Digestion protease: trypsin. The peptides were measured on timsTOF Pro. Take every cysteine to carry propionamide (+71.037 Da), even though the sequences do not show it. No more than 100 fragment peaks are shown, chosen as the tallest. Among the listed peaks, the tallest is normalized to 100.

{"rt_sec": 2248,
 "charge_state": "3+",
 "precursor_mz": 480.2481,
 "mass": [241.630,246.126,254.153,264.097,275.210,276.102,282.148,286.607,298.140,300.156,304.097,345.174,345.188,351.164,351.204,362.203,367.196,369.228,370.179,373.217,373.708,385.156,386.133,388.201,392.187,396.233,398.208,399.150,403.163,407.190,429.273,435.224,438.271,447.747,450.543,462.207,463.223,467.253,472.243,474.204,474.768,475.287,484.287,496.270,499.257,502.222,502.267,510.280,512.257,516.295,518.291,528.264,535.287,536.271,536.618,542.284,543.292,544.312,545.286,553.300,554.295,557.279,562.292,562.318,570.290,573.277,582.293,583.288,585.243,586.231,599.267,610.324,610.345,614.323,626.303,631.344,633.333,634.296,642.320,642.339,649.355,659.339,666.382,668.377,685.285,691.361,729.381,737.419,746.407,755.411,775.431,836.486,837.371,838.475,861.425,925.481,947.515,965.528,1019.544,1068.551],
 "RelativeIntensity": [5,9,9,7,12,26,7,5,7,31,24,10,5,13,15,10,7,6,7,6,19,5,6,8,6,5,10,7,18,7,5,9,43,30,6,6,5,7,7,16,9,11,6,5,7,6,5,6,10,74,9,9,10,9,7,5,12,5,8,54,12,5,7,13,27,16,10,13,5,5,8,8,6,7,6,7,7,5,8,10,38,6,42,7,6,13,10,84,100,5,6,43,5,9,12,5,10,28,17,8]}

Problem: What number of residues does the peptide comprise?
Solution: 12 residues.

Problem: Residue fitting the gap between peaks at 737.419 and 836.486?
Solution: The gap is 99.067, which matches valine (V), residue mass 99.068.

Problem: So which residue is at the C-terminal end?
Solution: Lysine, i.e. K.

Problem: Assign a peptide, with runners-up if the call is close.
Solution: EAVCEVALDYKK (very strong)

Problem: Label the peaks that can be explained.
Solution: y2 (275.210), b3-H2O (282.148), b3 (300.156), internal-VCE-H2O (385.156), internal-VCE (403.163), internal-DYK (407.190), y3 (438.271), b4 (474.204), y4-H2O (535.287), y4-NH3 (536.271), y4 (553.300), y9++ (570.290), b5-H2O (585.243), y5-NH3 (649.355), y5 (666.382), y6 (737.419), y7 (836.486), y8-H2O (947.515), y8 (965.528)

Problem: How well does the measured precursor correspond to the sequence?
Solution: Computed m/z 480.2464, giving +3.5 ppm error.

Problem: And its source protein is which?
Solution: Spectrin beta chain, non-erythrocytic 1 (SPTBN1, Q01082), residues 2259 to 2270.

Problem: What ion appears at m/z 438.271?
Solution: The signal at m/z 438.271 is annotated y3: the last 3 residues (YKK), charge 1+.